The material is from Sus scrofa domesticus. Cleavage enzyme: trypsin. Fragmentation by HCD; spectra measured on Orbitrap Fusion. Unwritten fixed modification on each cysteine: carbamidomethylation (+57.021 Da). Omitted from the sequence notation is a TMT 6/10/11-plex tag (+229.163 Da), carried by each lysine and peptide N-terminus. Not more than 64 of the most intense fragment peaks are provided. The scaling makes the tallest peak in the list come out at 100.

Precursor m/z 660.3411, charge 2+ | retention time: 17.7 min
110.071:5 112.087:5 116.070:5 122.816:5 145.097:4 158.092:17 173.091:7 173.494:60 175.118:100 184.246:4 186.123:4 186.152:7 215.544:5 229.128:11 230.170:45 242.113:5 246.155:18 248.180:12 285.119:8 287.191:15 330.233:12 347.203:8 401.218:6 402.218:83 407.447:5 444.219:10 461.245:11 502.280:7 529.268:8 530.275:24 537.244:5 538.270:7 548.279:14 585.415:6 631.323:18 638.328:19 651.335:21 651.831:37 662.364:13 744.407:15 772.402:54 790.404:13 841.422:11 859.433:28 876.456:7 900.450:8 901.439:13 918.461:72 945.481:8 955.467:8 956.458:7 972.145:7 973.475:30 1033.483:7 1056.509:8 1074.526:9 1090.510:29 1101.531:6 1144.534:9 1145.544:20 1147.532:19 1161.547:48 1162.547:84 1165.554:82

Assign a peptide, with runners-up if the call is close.
1. GDQELSNTAR: very high, 99%

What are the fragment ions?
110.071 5 unassigned
112.087 5 imm. R-NH3
116.070 5 unassigned
122.816 5 unassigned
145.097 4 int(TA-CO)
158.092 17 y1-NH3
173.091 7 int(TA)
173.494 60 unassigned
175.118 100 y1
184.246 4 unassigned
186.123 4 unassigned
186.152 7 unassigned
215.544 5 unassigned
229.128 11 y2-NH3
230.170 45 tag ion
242.113 5 unassigned
246.155 18 y2
248.180 12 unassigned
285.119 8 unassigned
287.191 15 b1
330.233 12 unassigned
347.203 8 y3
401.218 6 unassigned
402.218 83 b2
407.447 5 unassigned
444.219 10 y4-NH3
461.245 11 y4
502.280 7 a3
529.268 8 unassigned
530.275 24 b3
537.244 5 unassigned
538.270 7 unassigned
548.279 14 y5
585.415 6 unassigned
631.323 18 unassigned
638.328 19 unassigned
651.335 21 precursor-H2O++
651.831 37 precursor-NH3++
662.364 13 unassigned
744.407 15 a5
772.402 54 b5
790.404 13 y7
841.422 11 b6-H2O
859.433 28 b6
876.456 7 unassigned
900.450 8 y8-H2O
901.439 13 y8-NH3
918.461 72 y8
945.481 8 a7
955.467 8 b7-H2O
956.458 7 b7-NH3
972.145 7 unassigned
973.475 30 b7
1033.483 7 y9
1056.509 8 b8-H2O
1074.526 9 b8
1090.510 29 unassigned
1101.531 6 unassigned
1144.534 9 unassigned
1145.544 20 unassigned
1147.532 19 unassigned
1161.547 48 unassigned
1162.547 84 unassigned
1165.554 82 unassigned

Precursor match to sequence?
The theoretical value, m/z 660.3413, yields a relative error of -0.3 ppm.

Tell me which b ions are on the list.
b1, b2, b3, b5, b6, b7 and b8.

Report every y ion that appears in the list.
y1, y2, y3, y4, y5, y7, y8 and y9.

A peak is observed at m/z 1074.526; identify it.
That's b8 at m/z 1074.526, in other words the first 8 residues (GDQELSNT), charge 1+.